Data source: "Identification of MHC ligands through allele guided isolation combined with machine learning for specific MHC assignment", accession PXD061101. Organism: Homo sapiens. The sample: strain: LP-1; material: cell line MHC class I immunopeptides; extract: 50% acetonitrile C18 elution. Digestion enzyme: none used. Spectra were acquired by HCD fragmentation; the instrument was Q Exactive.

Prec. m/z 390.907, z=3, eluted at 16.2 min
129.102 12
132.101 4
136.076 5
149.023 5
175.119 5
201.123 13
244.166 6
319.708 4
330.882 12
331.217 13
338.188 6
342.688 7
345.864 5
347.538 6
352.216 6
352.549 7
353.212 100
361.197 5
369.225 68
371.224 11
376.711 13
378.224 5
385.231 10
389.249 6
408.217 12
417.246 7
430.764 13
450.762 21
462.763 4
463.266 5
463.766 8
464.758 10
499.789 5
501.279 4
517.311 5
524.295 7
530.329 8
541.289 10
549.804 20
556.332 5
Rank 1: RVRELQTRL - high
Chemical formula: C49H91N19O14
Matched intensity: 7%
Bond coverage: 3 of 8
Protein match: Colorectal mutant cancer protein (MCC, P23508)
Measured neutral mass: 1169.699 Da
Stretches of unproven order: R1-L5, T7-R8
Labelled peaks:
y1 132.101
y3 389.249
y4 517.311
b4-NH3 524.295
parent-NH3(3+) 385.231